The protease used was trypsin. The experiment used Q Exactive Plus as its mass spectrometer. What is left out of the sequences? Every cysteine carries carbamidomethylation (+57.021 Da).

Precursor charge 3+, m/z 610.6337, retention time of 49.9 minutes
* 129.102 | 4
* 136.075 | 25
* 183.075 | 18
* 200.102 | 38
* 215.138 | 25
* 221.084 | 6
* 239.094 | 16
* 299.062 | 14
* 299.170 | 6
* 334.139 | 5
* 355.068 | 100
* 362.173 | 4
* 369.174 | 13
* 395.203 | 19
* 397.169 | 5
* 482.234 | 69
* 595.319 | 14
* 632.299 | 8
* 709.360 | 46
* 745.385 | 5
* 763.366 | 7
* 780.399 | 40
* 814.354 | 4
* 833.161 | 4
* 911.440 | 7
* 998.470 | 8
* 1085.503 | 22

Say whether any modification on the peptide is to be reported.
None to report.

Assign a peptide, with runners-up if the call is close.
AQVFDALSSMANISGYR (near certain, 99%)

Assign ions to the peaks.
136.075: immonium Y | 183.075: b2-NH3 | 200.102: b2 | 299.170: b3 | 334.139: int FDA | 362.173: int VFD | 395.203: y3 | 482.234: y4 | 595.319: y5 | 632.299: b6 | 709.360: y6 | 745.385: b7 | 763.366: y7-NH3 | 780.399: y7 | 911.440: y8 | 998.470: y9 | 1085.503: y10

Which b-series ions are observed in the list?
b2, b3, b6 and b7.

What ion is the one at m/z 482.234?
m/z 482.234 = y4; the last 4 residues (SGYR), charge 1+.

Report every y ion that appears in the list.
y3, y4, y5, y6, y7, y8, y9 and y10.

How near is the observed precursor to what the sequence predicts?
The calculated m/z is 610.6332, so the error is +0.8 ppm.